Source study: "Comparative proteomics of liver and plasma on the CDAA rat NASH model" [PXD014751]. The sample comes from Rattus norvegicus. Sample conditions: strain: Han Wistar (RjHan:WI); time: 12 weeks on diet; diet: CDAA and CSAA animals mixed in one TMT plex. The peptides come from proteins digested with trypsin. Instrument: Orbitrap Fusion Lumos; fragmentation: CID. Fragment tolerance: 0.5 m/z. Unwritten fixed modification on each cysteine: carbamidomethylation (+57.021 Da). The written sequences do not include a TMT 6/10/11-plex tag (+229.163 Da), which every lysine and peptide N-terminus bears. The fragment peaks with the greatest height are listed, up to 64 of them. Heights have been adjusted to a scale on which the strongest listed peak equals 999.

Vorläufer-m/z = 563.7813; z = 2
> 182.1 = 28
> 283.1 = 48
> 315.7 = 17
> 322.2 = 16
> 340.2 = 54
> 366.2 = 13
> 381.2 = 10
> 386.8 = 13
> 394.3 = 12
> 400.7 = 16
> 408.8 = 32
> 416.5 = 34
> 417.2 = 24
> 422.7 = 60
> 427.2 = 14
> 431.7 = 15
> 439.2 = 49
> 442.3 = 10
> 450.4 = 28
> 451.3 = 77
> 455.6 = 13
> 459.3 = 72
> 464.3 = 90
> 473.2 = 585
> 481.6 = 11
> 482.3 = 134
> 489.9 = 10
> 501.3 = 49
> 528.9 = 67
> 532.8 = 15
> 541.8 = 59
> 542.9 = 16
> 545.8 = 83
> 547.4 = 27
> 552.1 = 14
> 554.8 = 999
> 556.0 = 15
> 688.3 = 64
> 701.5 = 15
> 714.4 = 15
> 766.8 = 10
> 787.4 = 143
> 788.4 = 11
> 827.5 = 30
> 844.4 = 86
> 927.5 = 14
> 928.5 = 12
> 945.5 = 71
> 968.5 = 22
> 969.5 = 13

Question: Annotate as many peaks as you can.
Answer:
554.8,precursor-H2O 2+
787.4,b5
844.4,b6
945.5,b7
688.3,b4
340.2,y3
439.2,y4
283.1,y2
827.5,b6-NH3
182.1,y1
788.4,b5 isotope

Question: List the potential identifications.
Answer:
1. NSQEVGTY | secure, 99%

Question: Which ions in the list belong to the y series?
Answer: y1, y2, y3 and y4.